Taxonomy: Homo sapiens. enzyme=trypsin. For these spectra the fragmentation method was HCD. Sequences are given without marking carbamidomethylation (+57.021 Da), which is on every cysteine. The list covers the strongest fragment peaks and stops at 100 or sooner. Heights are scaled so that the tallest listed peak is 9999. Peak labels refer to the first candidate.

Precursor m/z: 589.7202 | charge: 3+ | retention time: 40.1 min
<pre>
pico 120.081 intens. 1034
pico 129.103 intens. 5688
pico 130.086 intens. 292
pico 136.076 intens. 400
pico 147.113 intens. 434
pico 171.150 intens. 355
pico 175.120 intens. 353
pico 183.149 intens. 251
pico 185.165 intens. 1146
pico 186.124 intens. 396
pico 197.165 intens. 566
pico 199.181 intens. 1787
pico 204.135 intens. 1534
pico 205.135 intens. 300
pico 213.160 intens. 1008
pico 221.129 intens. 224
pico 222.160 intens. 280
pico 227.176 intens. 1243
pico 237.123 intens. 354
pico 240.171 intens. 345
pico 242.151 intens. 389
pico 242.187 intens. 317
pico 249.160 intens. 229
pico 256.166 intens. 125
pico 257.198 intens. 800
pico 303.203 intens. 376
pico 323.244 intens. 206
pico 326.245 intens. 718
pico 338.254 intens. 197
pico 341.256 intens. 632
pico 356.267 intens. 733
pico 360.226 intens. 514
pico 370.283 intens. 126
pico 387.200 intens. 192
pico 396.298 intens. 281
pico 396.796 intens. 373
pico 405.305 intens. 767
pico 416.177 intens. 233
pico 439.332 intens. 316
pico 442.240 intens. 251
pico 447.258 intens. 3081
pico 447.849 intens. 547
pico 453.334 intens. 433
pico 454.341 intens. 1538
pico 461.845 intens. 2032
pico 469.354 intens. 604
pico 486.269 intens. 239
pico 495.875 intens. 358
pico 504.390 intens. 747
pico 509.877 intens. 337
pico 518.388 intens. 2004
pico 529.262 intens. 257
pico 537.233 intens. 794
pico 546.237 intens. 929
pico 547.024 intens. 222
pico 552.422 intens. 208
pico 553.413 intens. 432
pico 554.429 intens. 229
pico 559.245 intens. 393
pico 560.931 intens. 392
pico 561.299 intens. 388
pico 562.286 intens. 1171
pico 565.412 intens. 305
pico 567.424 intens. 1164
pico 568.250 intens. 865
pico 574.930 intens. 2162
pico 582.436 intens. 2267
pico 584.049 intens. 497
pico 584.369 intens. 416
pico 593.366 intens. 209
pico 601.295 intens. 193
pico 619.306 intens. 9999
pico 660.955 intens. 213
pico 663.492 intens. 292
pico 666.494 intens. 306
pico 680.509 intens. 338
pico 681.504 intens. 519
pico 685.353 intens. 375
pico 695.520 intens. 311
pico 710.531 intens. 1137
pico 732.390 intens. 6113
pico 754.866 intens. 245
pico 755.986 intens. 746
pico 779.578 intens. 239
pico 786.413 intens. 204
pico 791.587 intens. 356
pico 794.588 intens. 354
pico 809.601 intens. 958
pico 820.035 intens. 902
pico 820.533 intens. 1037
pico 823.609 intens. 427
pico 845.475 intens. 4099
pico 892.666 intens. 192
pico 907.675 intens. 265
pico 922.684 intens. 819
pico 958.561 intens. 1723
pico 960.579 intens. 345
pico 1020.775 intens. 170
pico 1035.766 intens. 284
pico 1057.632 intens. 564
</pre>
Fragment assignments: [(147.113, "y(1) +K"), (204.135, "y(2) +G"), (303.203, "y(3) +V"), (360.226, "y(4) +G"), (447.258, "y(5) +S"), (562.286, "y(6) +D"), (619.306, "y(7) +G"), (732.390, "y(8) +L"), (845.475, "y(9) +I"), (958.561, "y(10) +I"), (1057.632, "y(11) +V"), (593.366, "y(12) 2+ +K"), (755.986, "y(15) 2+ +VLL"), (820.035, "y(16) 2+ +K"), (547.024, "y(16) 3+"), (257.198, "b(2) +KK"), (129.103, "b(2) 2+"), (356.267, "b(3) +V"), (469.354, "b(4) +L"), (582.436, "b(5) +L"), (710.531, "b(6) +K"), (809.601, "b(7) +V"), (405.305, "b(7) 2+"), (922.684, "b(8) +I"), (461.845, "b(8) 2+"), (1035.766, "b(9) +I"), (518.388, "b(9) 2+"), (574.930, "b(10) 2+ +L"), (660.955, "b(12) 2+ +GD"), (130.086, "y(1)-NH3"), (186.124, "y(2)-H2O"), (601.295, "y(7)-H2O"), (240.171, "b(2)-NH3"), (338.254, "b(3)-H2O"), (565.412, "b(5)-NH3"), (791.587, "b(7)-H2O"), (396.298, "b(7)-H2O 2+"), (453.334, "b(8)-NH3 2+"), (509.877, "b(9)-NH3 2+"), (584.049, "prec-NH3 3+"), (185.165, "internal VL-CO"), (199.181, "internal LL-CO"), (213.160, "internal VL"), (227.176, "internal LL"), (242.187, "internal LK"), (326.245, "internal VLL"), (341.256, "internal KVL"), (439.332, "internal VIIL"), (454.341, "internal KVLL"), (820.533, "y(16) 2+ M+1")]
Proposed peptides: {"KKVLLKVIILGDSGVGK": 0.99}
Molecular formula: C82H151N21O21; Theoretical neutral mass: 1766.1393 Da; Share of listed intensity explained: 77%; Bonds covered: 16 of 16; Source protein: Ras-related protein Rab-7a (RAB7A, P51149); Position in protein: 5-21; Measured neutral mass: 1766.139 Da; Order not shown by the fragments: none